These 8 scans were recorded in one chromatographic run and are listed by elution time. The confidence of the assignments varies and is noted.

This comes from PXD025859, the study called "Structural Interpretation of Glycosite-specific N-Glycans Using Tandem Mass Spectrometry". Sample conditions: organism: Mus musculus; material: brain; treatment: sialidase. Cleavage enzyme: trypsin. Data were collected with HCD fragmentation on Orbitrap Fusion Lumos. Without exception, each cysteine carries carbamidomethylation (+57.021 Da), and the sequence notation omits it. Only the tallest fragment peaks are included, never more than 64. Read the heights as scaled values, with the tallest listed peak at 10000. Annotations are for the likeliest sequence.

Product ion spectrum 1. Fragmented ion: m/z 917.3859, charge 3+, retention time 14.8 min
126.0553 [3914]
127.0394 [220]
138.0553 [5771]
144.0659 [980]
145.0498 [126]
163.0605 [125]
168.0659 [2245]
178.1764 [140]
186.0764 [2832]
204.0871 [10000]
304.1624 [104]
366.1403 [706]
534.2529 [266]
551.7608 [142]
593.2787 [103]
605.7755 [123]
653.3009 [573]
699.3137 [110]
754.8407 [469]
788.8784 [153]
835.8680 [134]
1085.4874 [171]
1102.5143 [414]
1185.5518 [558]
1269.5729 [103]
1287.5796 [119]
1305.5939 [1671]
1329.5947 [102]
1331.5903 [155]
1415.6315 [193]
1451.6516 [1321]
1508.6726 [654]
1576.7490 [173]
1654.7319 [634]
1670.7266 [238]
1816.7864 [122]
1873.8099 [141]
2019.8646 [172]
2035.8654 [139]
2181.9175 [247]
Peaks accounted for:
304.1624: y2
534.2529: y4
653.3009: b7-NH3
138.0553: HexNAc fragment oxonium
144.0659: HexNAc fragment oxonium
168.0659: HexNAc-2H2O oxonium
186.0764: HexNAc-H2O oxonium
204.0871: HexNAc oxonium
366.1403: HexHexNAc oxonium
551.7608: Y0^2+
754.8407: Y2^2+
835.8680: Y3^2+
1102.5143: Y0
1305.5939: Y1
1451.6516: Y1+Fuc
1508.6726: Y2
1654.7319: Y2+Fuc
1670.7266: Y3
Top hit: GGPKN(+1647.61)DTEER
Estimated probability: 0.90
Precursor error: +6.4 ppm
Bond coverage: 2 of 9
Order not shown by the fragments: G1-D6, T7-E8, E9-R10

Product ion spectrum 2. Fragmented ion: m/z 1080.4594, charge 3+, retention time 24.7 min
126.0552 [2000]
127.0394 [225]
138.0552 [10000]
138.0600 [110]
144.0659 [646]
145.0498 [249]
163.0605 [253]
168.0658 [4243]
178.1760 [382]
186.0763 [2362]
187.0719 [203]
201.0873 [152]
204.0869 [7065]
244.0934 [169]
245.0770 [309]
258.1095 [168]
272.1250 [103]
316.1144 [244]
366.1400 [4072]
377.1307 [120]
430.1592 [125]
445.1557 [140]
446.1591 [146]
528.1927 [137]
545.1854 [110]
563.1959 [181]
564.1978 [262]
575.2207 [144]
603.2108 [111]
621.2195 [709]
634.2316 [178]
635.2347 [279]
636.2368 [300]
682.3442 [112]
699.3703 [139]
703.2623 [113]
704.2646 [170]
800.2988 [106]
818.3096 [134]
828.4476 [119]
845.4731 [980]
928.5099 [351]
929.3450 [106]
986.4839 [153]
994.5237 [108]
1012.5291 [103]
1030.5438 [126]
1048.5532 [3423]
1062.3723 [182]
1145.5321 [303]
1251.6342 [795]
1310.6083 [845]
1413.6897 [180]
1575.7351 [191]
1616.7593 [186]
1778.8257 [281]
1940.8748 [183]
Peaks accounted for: no ion series assigned
Top hit: none found

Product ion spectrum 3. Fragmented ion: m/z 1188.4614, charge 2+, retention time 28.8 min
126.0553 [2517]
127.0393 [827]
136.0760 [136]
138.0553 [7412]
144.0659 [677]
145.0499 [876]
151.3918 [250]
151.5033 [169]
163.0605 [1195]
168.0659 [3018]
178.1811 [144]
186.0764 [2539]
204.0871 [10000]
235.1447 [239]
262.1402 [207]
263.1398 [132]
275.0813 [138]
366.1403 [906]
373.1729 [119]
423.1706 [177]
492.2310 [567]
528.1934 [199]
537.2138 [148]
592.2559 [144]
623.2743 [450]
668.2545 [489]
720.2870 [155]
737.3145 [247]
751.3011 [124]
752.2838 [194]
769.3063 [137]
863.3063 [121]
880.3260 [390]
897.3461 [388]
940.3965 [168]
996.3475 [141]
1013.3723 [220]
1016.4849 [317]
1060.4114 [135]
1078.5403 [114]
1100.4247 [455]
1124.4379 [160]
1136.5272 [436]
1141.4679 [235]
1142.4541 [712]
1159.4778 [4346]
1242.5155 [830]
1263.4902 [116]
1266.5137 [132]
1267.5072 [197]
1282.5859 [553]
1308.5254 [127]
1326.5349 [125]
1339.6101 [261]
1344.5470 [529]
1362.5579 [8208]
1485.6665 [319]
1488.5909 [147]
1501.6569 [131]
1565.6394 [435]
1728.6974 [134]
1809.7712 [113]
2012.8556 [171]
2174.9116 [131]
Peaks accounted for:
262.1402: y2
492.2310: y4
623.2743: y5
737.3145: y6
897.3461: y7
1060.4114: y8
263.1398: b2
423.1706: b3
537.2138: b4
668.2545: b5
769.3063: b6
1013.3723: b8
373.1729: y3-H2O
720.2870: y6-NH3
996.3475: b8-NH3
235.1447: a2
138.0553: HexNAc fragment oxonium
144.0659: HexNAc fragment oxonium
168.0659: HexNAc-2H2O oxonium
186.0764: HexNAc-H2O oxonium
204.0871: HexNAc oxonium
366.1403: HexHexNAc oxonium
528.1934: Hex2HexNAc oxonium
1159.4778: Y0
1362.5579: Y1
1565.6394: Y2
275.0813: int(CN)
136.0760: imm(Y)
Top hit: VYCNMTEDK with an N-glycan of about 1216 Da, composition not settled
Estimated probability: 0.90

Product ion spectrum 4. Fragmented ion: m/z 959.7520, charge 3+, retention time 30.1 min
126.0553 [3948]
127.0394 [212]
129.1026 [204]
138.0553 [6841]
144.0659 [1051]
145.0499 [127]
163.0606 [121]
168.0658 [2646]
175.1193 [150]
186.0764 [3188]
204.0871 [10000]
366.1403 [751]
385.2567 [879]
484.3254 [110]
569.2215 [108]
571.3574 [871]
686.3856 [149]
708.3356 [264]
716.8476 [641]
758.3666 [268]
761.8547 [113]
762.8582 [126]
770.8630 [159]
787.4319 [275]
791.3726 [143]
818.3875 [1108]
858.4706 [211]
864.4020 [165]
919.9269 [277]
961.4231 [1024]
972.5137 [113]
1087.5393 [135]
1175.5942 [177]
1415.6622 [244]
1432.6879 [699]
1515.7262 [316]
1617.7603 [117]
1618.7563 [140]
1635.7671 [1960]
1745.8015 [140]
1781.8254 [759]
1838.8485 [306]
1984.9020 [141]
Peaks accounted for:
175.1193: y1
385.2567: y3
484.3254: y4
571.3574: y5
686.3856: y6
787.4319: y7
858.4706: y8
972.5137: y9
1087.5393: y10
138.0553: HexNAc fragment oxonium
144.0659: HexNAc fragment oxonium
168.0658: HexNAc-2H2O oxonium
186.0764: HexNAc-H2O oxonium
204.0871: HexNAc oxonium
366.1403: HexHexNAc oxonium
716.8476: Y0^2+
818.3875: Y1^2+
919.9269: Y2^2+
1432.6879: Y0
1635.7671: Y1
1781.8254: Y1+Fuc
1838.8485: Y2
1984.9020: Y2+Fuc
Top hit: GCKDNATDSVPLR plus an N-glycan near 1445 Da; its composition is open
Estimated probability: 0.90

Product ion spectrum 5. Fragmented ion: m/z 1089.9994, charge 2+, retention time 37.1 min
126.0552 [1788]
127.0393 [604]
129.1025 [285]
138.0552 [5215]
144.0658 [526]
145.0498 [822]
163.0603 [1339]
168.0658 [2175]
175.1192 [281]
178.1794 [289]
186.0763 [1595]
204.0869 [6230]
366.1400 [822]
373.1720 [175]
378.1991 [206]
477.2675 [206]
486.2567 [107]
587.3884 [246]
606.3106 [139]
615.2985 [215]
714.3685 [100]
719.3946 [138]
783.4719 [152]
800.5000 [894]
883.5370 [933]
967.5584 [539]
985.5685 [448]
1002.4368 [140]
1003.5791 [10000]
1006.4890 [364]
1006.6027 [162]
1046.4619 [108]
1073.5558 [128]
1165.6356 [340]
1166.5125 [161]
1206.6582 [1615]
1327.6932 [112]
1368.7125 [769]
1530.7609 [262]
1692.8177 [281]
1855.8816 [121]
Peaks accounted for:
175.1192: y1
587.3884: y5
138.0552: HexNAc fragment oxonium
144.0658: HexNAc fragment oxonium
168.0658: HexNAc-2H2O oxonium
186.0763: HexNAc-H2O oxonium
204.0869: HexNAc oxonium
366.1400: HexHexNAc oxonium
800.5000: Y0
1003.5791: Y1
1206.6582: Y2
1368.7125: Y3
1530.7609: Y4
1692.8177: Y5
Top hit: NVTVVLR carrying about 1378 Da of N-glycan of unsettled composition
Estimated probability: 0.90

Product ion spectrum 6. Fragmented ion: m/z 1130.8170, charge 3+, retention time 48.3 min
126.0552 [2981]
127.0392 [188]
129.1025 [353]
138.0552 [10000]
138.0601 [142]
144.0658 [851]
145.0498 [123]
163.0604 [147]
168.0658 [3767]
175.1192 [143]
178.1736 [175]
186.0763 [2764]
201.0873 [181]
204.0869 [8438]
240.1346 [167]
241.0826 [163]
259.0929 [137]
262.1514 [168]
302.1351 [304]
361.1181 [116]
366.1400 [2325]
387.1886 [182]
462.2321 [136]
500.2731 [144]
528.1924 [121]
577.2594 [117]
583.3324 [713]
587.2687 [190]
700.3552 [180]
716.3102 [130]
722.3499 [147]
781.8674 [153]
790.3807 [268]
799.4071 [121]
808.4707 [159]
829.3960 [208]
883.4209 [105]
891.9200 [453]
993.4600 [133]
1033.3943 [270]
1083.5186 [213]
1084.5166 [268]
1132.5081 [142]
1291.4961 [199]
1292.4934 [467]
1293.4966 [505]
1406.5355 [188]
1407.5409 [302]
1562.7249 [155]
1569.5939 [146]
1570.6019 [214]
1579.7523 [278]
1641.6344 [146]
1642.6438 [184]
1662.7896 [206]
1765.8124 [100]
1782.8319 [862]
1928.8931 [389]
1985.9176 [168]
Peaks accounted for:
175.1192: y1
583.3324: y5
799.4071: y7
138.0552: HexNAc fragment oxonium
144.0658: HexNAc fragment oxonium
168.0658: HexNAc-2H2O oxonium
186.0763: HexNAc-H2O oxonium
204.0869: HexNAc oxonium
366.1400: HexHexNAc oxonium
528.1924: Hex2HexNAc oxonium
790.3807: Y0^2+
891.9200: Y1^2+
993.4600: Y2^2+
1579.7523: Y0
1782.8319: Y1
1928.8931: Y1+Fuc
1985.9176: Y2
Top hit: IQDFN(+1809.67)YTDHTLGR as its M+1 isotope
Estimated probability: 0.90
Bond coverage: 3 of 12
Order not shown by the fragments: I1-Y6, T7-D8, H9-G12

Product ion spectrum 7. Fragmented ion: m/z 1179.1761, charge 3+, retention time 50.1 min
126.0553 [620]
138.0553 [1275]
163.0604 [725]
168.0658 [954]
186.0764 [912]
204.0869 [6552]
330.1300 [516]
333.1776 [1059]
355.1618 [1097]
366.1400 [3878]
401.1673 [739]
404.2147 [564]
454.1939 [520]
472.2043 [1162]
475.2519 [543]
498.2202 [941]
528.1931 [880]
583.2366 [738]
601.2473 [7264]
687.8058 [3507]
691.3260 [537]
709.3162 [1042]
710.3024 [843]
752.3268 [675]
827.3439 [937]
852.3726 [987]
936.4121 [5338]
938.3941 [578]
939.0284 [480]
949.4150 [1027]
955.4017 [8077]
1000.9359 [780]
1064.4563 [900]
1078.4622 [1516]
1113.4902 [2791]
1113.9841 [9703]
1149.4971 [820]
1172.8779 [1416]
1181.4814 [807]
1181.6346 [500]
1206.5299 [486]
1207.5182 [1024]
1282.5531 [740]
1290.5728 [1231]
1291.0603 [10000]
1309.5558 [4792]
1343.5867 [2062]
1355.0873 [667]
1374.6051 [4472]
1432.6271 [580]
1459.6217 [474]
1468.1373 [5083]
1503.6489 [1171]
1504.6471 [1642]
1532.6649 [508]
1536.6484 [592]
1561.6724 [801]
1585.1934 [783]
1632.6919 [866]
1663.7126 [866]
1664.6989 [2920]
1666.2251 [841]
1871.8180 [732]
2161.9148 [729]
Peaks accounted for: no ion series assigned
Top hit: unknown

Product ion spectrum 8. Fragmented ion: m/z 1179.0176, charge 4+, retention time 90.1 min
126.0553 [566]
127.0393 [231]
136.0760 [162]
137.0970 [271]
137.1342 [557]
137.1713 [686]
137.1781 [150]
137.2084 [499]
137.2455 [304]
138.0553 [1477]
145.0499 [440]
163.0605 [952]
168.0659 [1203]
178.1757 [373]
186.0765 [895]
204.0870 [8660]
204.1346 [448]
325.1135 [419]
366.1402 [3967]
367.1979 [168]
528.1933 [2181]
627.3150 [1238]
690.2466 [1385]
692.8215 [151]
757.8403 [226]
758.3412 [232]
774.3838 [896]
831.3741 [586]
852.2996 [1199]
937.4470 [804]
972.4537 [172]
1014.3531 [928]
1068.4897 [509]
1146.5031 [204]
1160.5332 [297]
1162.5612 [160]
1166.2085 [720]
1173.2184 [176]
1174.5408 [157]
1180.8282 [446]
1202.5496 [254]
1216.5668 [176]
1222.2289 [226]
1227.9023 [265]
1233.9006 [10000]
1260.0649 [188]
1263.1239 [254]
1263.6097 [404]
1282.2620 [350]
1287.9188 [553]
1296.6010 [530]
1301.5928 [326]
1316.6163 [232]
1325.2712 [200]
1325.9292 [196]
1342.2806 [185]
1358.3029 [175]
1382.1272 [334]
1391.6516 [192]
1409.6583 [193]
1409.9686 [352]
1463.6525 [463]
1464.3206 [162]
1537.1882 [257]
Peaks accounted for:
204.1346: y2
367.1979: y3
627.3150: y5
774.3838: y6
937.4470: y7
1068.4897: y8
1296.6010: y10
757.8403: b13^2+
831.3741: b14^2+
138.0553: HexNAc fragment oxonium
168.0659: HexNAc-2H2O oxonium
186.0765: HexNAc-H2O oxonium
204.0870: HexNAc oxonium
366.1402: HexHexNAc oxonium
528.1933: Hex2HexNAc oxonium
1166.2085: Y0^3+
1233.9006: Y1^3+
1301.5928: Y2^3+
1463.6525: Y5^3+
136.0760: imm(Y)
758.3412: b13^2+ 13C
Top hit: RDEDAENLGHFVMFPANGSIDLMYFPYYGK carrying about 1216 Da of N-glycan of unsettled composition
Estimated probability: 0.90